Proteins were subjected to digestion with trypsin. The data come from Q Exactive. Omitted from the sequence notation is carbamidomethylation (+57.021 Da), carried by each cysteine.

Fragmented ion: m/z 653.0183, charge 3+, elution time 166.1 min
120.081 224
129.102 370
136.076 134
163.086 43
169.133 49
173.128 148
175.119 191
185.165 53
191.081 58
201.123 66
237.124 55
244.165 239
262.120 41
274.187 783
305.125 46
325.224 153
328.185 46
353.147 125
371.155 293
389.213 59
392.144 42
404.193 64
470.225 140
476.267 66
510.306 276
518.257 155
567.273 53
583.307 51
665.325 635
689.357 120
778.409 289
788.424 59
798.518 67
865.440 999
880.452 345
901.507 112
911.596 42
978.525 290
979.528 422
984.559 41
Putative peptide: GQKPVPGTDVISLFEDVR (confidence 99%)
Modified residues: none
Elemental formula: C87H141N23O28
Calculated monoisotopic mass: 1956.0316 Da
Precursor mass error: +0.7 ppm
Explained intensity: 76%
Observed mass: 1956.033 Da
Order taken from the database: G1-V5, P6-D9
Annotated peaks: imm(F) = 120.081 | internal IS-CO = 173.128 | y1 = 175.119 | internal IS = 201.123 | y2 = 274.187 | internal KPV = 325.224 | internal DVI = 328.185 | internal PGTD = 371.155 | y3 = 389.213 | internal FED = 392.144 | internal PGTDV = 470.225 | b5 = 510.306 | y4 = 518.257 | internal PVPGTD = 567.273 | internal PGTDVI = 583.307 | y5 = 665.325 | y6 = 778.409 | y7 = 865.440 | b9 = 880.452 | y8 = 978.525 | b10 = 979.528